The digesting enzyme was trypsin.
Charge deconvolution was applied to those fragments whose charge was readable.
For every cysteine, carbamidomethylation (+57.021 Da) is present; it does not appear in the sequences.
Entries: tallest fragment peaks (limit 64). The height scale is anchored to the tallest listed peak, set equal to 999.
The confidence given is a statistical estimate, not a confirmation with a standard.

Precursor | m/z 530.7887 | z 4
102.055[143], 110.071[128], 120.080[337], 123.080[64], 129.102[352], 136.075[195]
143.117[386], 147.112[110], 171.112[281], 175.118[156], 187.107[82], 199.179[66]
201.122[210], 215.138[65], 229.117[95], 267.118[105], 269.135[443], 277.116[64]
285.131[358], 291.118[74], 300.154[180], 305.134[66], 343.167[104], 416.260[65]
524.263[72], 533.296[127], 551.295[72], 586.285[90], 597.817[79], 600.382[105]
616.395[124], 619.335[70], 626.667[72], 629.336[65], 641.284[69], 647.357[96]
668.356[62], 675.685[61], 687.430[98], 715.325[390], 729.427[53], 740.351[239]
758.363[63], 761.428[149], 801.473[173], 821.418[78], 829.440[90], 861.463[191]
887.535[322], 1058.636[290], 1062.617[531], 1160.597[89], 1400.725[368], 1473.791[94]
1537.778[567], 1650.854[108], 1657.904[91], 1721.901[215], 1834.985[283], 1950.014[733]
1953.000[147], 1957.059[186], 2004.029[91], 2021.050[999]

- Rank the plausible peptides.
  1) VADIALHYANKYNIM[+15.9949]LVR | 99%

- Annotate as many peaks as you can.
  175.12 y1
761.43 y6
619.34 y10++
1400.73 y11
1537.78 y12
1650.85 y13
1721.90 y14
861.46 y14++
1834.99 y15
1950.01 y16
2021.05 y17
171.11 b2
1473.79 y12-CH4SO
1657.90 y14-CH4SO
1957.06 y17-CH4SO
2004.03 y17-NH3
143.12 a2
201.12 internal DI-CO
229.12 internal DI
300.15 internal ADI
110.07 H immonium
136.08 Y immonium

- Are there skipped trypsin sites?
  Yes, 1: after K11.

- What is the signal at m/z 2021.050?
  The signal at m/z 2021.050 corresponds to y17, namely the last 17 residues (ADIALHYANKYNIMLVR), charge 1+.

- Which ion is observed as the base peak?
  m/z: 2021.050 | Ion: y17 | Description: the last 17 residues (ADIALHYANKYNIMLVR), charge 1+

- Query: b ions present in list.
  b2.